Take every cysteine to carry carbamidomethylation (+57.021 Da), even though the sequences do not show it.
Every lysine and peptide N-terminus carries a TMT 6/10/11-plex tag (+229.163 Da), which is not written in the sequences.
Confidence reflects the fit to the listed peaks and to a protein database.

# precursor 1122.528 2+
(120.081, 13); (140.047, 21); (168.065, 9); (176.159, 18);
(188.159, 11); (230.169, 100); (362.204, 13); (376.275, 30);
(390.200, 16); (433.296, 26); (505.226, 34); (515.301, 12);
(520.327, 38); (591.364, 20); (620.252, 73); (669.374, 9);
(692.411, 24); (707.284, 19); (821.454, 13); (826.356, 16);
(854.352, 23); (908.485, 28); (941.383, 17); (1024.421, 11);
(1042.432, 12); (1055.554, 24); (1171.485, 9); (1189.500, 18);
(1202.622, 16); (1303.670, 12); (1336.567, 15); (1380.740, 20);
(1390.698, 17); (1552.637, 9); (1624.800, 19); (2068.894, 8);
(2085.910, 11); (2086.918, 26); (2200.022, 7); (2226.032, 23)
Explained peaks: y1 = 376.28 | y2 = 433.30 | y3 = 520.33 | y4 = 591.36 | y5 = 692.41 | y6 = 821.45 | y7 = 908.49 | y8 = 1055.55 | y9 = 1202.62 | y10 = 1303.67 | y11 = 1390.70 | y13 = 1624.80 | b1 = 390.20 | b2 = 505.23 | b3 = 620.25 | b4 = 707.28 | b5 = 854.35 | b6 = 941.38 | b7 = 1042.43 | b8 = 1189.50 | b9 = 1336.57 | b11 = 1552.64 | b7-H2O = 1024.42 | b8-H2O = 1171.49 | a1 = 362.20 | a5 = 826.36 | imm(F) = 120.08 | intact tag = 230.17
Top hit: CDDSFSTFFSETASGK
Conf.: 99%
PTMs: only the fixed ones
Molecular formula: C92[13C]8H148N20[15N]2O34S
Matched intensity: 79%
Cleavages seen: 15 of 15
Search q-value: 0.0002
Protein: Tubulin alpha chain (NEMVEDRAFT_v1g200525, A7RQB6)
Organism: Nematostella vectensis
Observed mass: 2243.041 Da

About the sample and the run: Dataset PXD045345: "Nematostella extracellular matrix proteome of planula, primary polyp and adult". Derived from Nematostella vectensis. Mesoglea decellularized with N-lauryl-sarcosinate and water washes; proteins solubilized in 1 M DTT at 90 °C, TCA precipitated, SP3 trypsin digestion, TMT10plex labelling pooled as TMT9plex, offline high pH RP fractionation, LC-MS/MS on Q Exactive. Recorded for this sample: material: decellularized mesoglea (extracellular matrix). For digestion, trypsin was used. Mass spectrometer used: Q Exactive.